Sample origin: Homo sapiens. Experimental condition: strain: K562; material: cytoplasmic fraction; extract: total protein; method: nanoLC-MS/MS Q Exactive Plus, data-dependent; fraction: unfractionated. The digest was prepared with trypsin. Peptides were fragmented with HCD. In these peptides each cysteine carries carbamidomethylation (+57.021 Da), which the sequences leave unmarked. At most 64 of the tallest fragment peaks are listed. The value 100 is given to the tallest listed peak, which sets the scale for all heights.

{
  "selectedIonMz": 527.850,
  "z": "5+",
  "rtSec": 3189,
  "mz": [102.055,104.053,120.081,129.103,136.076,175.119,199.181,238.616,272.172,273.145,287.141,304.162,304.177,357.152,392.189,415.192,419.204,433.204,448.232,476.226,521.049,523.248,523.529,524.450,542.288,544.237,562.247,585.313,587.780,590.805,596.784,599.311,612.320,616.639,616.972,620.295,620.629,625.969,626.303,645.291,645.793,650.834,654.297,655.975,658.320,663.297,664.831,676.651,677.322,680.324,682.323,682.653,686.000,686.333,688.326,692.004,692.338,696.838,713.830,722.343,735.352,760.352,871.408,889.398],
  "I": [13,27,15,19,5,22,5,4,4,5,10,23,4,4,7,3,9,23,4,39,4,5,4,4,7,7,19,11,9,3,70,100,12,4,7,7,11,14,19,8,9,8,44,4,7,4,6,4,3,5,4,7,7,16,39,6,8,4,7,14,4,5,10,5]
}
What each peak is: 175.119: y1, 304.162: y2, 433.204: y3, 562.247: y4, 663.297: y5, 760.352: y6, 889.398: y7, 523.248: y8 2+, 596.784: y9 2+, 654.297: y10 2+, 655.975: y16 3+, 688.326: y17 3+, 304.177: b2, 419.204: b3, 476.226: b4, 238.616: b4 2+, 287.141: b5 2+, 542.288: b10 2+, 599.311: b11 2+, 664.831: b12 2+, 722.343: b13 2+, 625.969: b16 3+, 658.320: b17 3+, 692.004: b18 3+, 415.192: y3-H2O, 544.237: y4-H2O, 645.291: y5-H2O, 587.780: y9-H2O 2+, 713.830: b13-NH3 2+, 448.232: a4, 524.450: p-NH3 5+, 102.055: imm E, 104.053: imm M, 120.081: imm F, 626.303: b16 3+ isotope, 692.338: b18 3+ isotope
Likeliest peptide: FRDGPPLRGSNMDFREPTEEER
Probability: 0.90
Modifications: none; Formula: C111H171N35O38S; Monoisotopic mass: 2634.2245 Da; Protein match: Eukaryotic translation initiation factor 4H (EIF4H, Q15056); Species: Homo sapiens; Residues the ladder does not order: F1-R2, L7-S10